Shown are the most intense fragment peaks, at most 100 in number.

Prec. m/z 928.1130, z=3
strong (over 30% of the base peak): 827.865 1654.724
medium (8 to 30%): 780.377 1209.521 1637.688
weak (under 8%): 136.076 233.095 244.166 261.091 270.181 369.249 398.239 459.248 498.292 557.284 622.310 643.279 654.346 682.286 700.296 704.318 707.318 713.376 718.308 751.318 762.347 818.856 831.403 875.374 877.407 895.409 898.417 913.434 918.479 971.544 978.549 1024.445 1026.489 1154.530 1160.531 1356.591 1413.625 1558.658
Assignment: EMLDATGIVVVPGSGFGQEDGTYHFR (high)
Bond coverage: 13 of 25; Order taken from the database: E1-M2, L3-G7, P12-S14, G17-Q18, G21-T22, H24-R26
Matched peaks: 136.076: imm Y; 233.095: a2+; 261.091: b2+; 270.181: internal GIV; 369.249: internal GIVV; 459.248: y3+; 622.310: y4+; 643.279: b6-H2O+; 700.296: b7-H2O+; 707.318: y12++; 718.308: b7+; 780.377: y6+; 818.856: y15-H2O++; 827.865: y15++; 831.403: b8+; 877.407: y16++; 895.409: y7+; 1024.445: y8+; 1209.521: y10+; 1356.591: y11+; 1413.625: y12+; 1637.688: y15-NH3+; 1654.724: y15+

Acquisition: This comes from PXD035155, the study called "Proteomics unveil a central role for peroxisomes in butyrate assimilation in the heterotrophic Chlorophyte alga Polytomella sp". Sample source (organism): Polytomella sp. SAG 198.80. Sample conditions: strain: SAG 198.80; material: cells; medium: HBP medium with butyrate (1 gC/L); time: exponential growth phase. The protein sample was treated with trypsin for digestion. The experiment used Q Exactive HF as its mass spectrometer.